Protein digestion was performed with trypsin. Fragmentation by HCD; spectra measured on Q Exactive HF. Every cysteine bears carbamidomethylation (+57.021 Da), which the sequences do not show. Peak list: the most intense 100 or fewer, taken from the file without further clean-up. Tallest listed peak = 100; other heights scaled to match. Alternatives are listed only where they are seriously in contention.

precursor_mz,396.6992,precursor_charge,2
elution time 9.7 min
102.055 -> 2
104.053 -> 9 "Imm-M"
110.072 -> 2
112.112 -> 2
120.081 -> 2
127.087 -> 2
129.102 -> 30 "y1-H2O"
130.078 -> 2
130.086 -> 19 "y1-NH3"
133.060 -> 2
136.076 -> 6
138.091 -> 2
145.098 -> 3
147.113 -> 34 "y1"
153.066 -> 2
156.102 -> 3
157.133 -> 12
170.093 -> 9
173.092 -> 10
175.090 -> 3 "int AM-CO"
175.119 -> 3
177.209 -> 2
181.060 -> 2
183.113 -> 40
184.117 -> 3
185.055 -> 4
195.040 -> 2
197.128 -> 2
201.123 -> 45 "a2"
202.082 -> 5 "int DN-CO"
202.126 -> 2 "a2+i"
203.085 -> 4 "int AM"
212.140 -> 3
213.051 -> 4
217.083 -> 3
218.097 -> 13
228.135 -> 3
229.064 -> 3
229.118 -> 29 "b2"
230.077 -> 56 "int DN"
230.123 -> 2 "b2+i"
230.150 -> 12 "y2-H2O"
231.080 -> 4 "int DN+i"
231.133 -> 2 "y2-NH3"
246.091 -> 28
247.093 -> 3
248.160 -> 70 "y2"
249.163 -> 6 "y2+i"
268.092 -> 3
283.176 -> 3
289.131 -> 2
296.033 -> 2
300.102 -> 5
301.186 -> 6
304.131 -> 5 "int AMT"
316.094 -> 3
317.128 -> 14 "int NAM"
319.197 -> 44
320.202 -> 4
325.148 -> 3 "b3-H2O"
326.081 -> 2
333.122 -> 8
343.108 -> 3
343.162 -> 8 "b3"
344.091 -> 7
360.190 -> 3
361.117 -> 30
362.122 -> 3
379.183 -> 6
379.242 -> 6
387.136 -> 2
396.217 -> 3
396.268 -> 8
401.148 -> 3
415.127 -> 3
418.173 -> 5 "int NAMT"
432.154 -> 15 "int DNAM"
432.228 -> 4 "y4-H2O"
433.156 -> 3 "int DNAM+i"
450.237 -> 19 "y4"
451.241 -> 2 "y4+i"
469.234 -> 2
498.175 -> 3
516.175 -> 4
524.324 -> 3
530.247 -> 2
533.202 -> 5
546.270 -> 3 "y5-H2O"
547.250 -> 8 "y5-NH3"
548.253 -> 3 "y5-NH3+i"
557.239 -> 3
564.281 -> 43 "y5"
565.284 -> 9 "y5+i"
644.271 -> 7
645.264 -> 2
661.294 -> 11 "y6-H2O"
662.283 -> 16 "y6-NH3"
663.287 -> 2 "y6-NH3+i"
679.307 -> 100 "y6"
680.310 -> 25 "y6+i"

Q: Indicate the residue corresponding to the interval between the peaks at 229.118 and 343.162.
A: The spacing of 114.044 matches asparagine (N), whose residue mass is 114.043.

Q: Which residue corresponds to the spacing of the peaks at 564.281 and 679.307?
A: With a residue mass of 115.027, aspartate (D) matches the gap of 115.026.

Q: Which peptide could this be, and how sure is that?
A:
1) LDNAMTK (fairly confident)

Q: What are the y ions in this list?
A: y1, y2, y4, y5 and y6.

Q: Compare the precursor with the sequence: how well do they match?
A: Theory gives m/z 396.6996; the error is then -1.1 ppm.

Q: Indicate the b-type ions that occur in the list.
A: b2 and b3.